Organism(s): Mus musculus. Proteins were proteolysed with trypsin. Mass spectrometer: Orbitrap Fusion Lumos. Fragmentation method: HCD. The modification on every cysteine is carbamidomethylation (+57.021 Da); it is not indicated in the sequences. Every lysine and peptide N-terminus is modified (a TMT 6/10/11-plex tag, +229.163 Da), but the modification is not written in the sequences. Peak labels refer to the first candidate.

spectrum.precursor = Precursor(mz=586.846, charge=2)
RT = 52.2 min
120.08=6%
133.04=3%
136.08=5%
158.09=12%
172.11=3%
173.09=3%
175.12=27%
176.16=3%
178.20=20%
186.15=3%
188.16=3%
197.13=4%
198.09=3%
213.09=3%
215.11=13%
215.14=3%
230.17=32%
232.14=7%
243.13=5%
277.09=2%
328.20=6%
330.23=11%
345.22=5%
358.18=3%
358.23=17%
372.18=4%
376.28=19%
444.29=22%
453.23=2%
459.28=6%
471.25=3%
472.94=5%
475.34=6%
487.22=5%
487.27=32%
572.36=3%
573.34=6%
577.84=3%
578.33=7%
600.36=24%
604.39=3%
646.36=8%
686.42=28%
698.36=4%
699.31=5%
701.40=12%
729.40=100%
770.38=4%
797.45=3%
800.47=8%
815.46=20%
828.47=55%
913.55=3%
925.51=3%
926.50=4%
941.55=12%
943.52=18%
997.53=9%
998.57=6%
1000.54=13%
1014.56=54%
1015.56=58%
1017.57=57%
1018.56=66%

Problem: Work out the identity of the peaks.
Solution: 175.12 y1 | 232.14 y2 | 345.22 y3 | 444.29 y4 | 573.34 y5 | 686.42 y6 | 815.46 y7 | 358.23 b1 | 487.27 b2 | 600.36 b3 | 729.40 b4 | 828.47 b5 | 941.55 b6 | 998.57 b7 | 158.09 y1-17 | 215.11 y2-17 | 328.20 y3-17 | 797.45 y7-18 | 330.23 a1 | 459.28 a2 | 572.36 a3 | 701.40 a4 | 800.47 a5 | 913.55 a6 | 577.84 precursor-18^2 | 578.33 precursor-17^2 | 215.14 int(EL-28) | 243.13 int(EL) | 372.18 int(ELE) | 471.25 int(ELEV) | 230.17 tag ion

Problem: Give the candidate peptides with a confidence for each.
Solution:
- QELEVLGR | 99%